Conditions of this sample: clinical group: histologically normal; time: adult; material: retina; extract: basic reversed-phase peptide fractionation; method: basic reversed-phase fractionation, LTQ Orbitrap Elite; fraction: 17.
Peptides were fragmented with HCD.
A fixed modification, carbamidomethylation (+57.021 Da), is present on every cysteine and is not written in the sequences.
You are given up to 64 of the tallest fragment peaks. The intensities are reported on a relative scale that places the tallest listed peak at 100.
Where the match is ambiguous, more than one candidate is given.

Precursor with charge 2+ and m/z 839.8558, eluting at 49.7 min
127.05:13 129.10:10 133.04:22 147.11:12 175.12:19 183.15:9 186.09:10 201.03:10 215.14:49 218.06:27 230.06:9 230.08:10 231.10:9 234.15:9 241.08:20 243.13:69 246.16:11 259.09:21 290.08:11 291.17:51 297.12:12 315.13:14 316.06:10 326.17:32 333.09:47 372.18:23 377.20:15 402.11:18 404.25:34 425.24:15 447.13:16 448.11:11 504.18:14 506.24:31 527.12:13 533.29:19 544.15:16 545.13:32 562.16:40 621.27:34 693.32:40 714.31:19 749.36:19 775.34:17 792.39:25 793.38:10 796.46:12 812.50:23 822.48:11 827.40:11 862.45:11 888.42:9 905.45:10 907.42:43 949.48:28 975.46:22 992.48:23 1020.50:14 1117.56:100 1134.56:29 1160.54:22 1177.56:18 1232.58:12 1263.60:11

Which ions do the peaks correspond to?
129.10 [y1-H2O] | 133.04 [a1] | 147.11 [y1] | 215.14 [int(EI-CO)] | 218.06 [b2] | 230.08 [int(DN)] | 234.15 [y2] | 243.13 [int(EI)] | 290.08 [int(CE)] | 291.17 [y3] | 326.17 [int(DPI)] | 333.09 [b3] | 404.25 [y4] | 425.24 [int(PIDV)] | 447.13 [b4] | 504.18 [int(DVCE)] | 533.29 [y5] | 544.15 [b5-H2O] | 545.13 [b5-NH3] | 562.16 [b5] | 693.32 [y6] | 714.31 [int(PIDVCE)] | 792.39 [y7] | 907.42 [y8] | 1020.50 [y9] | 1117.56 [y10] | 1232.58 [y11]

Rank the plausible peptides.
CGDNDPIDVCEIGSK
Estimated confidence: 99%

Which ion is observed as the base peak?
At m/z 1117.56: y10, corresponding to the last 10 residues (PIDVCEIGSK), charge 1+.

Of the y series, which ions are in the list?
y1, y2, y3, y4, y5, y6, y7, y8, y9, y10 and y11.

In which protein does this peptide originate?
Inorganic pyrophosphatase (PPA1, Q15181), residues 114 to 128.

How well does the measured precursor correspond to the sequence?
Calc. m/z 839.8560, error -0.2 ppm.